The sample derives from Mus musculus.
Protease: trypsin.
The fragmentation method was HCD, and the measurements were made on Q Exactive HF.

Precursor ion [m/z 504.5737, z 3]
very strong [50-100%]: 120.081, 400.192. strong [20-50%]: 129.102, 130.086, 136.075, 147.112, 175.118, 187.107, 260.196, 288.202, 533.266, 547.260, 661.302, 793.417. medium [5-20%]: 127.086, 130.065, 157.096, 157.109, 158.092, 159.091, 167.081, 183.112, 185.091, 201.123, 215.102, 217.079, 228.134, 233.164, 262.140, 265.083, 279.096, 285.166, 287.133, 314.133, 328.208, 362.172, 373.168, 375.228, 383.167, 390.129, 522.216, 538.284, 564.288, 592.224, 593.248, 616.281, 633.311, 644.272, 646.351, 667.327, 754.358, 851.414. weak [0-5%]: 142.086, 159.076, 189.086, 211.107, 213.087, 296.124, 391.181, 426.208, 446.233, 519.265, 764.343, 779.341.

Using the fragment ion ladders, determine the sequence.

Taking the precursor at m/z 504.5737 with its charge of 3+, we get a neutral mass of 1510.699 Da.

y ions read from the C-terminal end; the starting point is water plus a proton (19.018):
y1 147.112: +128.094 = K
y2 260.196: +113.084 = L/I
y4 538.284: +278.088 = maybe D + Y, or M + M(+15.99); order not shown
y5 667.327: +129.043 = E
y6 754.358: +87.031 = S
y7 851.414: +97.056 = P
Beyond the last y ion, up to the whole peptide (MH+): 660.29 = an unassigned stretch

b ions in order from the N-terminus, measured from a proton (1.007):
b2 285.166: +284.159 = maybe Q + R; order not shown
b3 400.192: +115.026 = D
b4 547.260: +147.068 = F
b5 661.302: +114.042 = N

From these steps alone: [284.159 Da]DFNPSE[278.088 Da]LK. L = Leu or Ile.

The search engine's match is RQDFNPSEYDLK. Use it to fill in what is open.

RQ accounts for the 284.159 gap (calc. 284.160).
YD accounts for the 278.088 gap (calc. 278.090).
Calculated mass 1510.705 Da; observed 1510.699 Da.

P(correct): 0.99
Peaks accounted for:
120.081  imm(F)
129.102  y(1)-H2O
130.086  y(1)-NH3
136.075  imm(Y)
147.112  y(1)
157.096  internal PS-CO
167.081  internal PS-H2O
185.091  internal PS
189.086  internal SE-CO
217.079  internal SE
260.196  y(2)
279.096  internal YD
285.166  b(2)
296.124  internal PSE-H2O
314.133  internal PSE
383.167  b(3)-NH3
400.192  b(3)
426.208  y(7) 2+
519.265  a(4)
538.284  y(4)
547.260  b(4)
592.224  internal PSEYD
633.311  a(5)
644.272  b(5)-NH3
661.302  b(5)
667.327  y(5)
754.358  y(6)
851.414  y(7)